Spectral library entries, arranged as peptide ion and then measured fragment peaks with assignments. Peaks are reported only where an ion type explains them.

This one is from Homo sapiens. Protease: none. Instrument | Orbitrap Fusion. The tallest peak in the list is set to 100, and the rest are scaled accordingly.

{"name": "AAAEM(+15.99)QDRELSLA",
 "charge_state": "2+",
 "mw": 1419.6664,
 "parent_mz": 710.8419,
 "mz": [115.086,143.081,203.139,214.119,290.171,509.717,566.259,639.799,688.401,931.488,1018.427,1078.522,1103.512,1131.510,1200.524,1218.544,1313.617,1331.629,1420.674],
 "height": [2,3,2,1,1,2,1,1,1,2,2,2,1,6,14,17,15,5,100],
 "annotation": ["a2","b2","y2","b3","y3","b9(2+)","b10(2+)","y11(2+)","y6","y8","b9","y9","a10","b10","b11-H2O","b11","b12-H2O","b12","parent"]}
Probability: 99%

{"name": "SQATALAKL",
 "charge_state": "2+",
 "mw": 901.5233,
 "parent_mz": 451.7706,
 "mz": [84.044,84.081,86.097,132.102,216.099,260.198,287.136,331.235,515.359,616.406,687.443,902.534],
 "height": [4,12,43,8,21,8,4,5,4,8,39,100],
 "annotation": ["imm(Q-NH3)","imm(K-NH3)","imm(L/I)","y1","b2","y2","b3","y3","y5","y6","y7","parent"]}
Probability: 99%

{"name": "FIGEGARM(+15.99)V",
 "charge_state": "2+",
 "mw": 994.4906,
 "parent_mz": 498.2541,
 "mz": [86.096,120.081,233.165,261.160,318.182,424.718,439.712,447.224,485.283,489.247,549.281,614.328,671.347,678.324,735.345,784.432,848.430,995.499],
 "height": [16,23,27,9,1,1,1,1,4,2,6,1,36,2,58,2,4,100],
 "annotation": ["imm(L/I)","imm(F)","a2","b2","b3","y8(2+)","b8(2+)","b4","y5-CH4SO","parent-H2O(2+)","y5","y6-CH4SO","y7-CH4SO","y6","y7","y8-CH4SO","y8","parent"]}
Probability: 99%